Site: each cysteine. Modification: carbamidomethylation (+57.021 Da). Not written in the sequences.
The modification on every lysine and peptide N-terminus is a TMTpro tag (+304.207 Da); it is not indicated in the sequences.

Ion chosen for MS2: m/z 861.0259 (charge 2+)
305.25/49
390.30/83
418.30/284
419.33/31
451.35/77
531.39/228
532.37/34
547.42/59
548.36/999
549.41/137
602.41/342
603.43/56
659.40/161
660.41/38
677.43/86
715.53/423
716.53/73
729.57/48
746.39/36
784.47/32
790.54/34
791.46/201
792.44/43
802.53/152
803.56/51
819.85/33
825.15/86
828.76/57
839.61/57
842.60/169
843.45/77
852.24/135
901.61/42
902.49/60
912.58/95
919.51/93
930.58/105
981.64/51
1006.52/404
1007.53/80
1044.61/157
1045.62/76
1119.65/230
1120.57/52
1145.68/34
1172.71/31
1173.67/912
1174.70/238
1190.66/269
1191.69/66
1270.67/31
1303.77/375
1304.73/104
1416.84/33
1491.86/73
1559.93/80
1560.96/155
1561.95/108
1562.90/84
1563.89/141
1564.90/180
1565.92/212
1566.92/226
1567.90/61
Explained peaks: 548.36 -> y2; 1173.67 -> b8; 715.53 -> b4; 1006.52 -> y6; 1303.77 -> y9; 602.41 -> b3; 418.30 -> b1; 1190.66 -> y8; 1174.70 -> b8 13C; 1119.65 -> y7; 531.39 -> b2; 791.46 -> y4; 659.40 -> y3-H2O; 1044.61 -> b7; 802.53 -> b5; 549.41 -> y2 13C; 852.24 -> prec-H2O²⁺; 930.58 -> b6; 1304.73 -> y9 13C; 912.58 -> b6-H2O; 919.51 -> y5; 677.43 -> y3; 390.30 -> a1; 1007.53 -> y6 13C; 451.35 -> y1; 1045.62 -> b7 13C; 716.53 -> b4 13C; 1191.69 -> y8 13C; 902.49 -> y5-NH3; 603.43 -> b3 13C; 1120.57 -> y7 13C; 803.56 -> b5 13C; 792.44 -> y4 13C; 901.61 -> y5-H2O; 1145.68 -> a8; 532.37 -> b2 13C; 784.47 -> b5-H2O; 419.33 -> b1 13C; 1270.67 -> b9; 1172.71 -> y8-H2O
Best candidate: ILALSQNEPK
Conf.: almost certain, 99%
Formula: C65[13C]14H135N15[15N]4O22 | Calculated mass: 1720.0380 Da | Intensity explained: 77% | Bonds covered: 9 of 9 | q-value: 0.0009 | Protein: Soluble lamin-associated protein of 75 kDa (FAM169A, Q9Y6X4) | Protein positions: 265-274 | Taxon: Homo sapiens | Measured neutral mass: 1720.037 Da | Order not shown by the fragments: none

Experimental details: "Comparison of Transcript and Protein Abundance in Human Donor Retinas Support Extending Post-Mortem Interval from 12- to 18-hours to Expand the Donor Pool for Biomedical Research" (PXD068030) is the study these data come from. The sample material stems from Homo sapiens. Conditions of this sample: material: retina (macular punch inferior to fovea); mixed in multiplex: post-mortem interval 12 h and 18 h, 7 donors; fraction: high pH fraction 33% acetonitrile. The proteins underwent trypsin digestion. Spectra were recorded on Orbitrap Eclipse using CID fragmentation. Fragments were measured at unit resolution, so match them within 0.5 m/z.